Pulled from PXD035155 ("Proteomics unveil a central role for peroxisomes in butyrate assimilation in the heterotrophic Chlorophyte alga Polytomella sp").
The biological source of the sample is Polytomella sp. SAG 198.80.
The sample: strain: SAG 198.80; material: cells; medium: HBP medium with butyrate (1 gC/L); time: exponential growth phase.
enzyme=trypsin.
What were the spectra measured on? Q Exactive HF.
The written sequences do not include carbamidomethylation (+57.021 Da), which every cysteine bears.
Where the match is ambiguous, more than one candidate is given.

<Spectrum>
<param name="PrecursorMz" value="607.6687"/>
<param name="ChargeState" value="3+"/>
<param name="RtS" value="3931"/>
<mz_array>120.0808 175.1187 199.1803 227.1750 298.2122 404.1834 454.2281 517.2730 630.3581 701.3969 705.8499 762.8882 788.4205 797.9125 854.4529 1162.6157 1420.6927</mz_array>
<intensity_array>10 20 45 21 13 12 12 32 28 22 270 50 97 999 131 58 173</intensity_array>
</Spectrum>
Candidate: IIALPENIFSALLNDR plus a sodium ion in place of a proton (+21.982 Da), site not determined
P(correct): 0.90
Other contenders: -
Ion assignments:
120.0808,Imm-F
175.1187,y(1)
199.1803,a(2)
227.1750,b(2)
298.2122,b(3)
404.1834,y(3)
517.2730,y(4)
630.3581,y(5)
701.3969,y(6)
705.8499,y(12) 2+
788.4205,y(7)
797.9125,y(14) 2+
854.4529,y(15) 2+
1162.6157,y(10)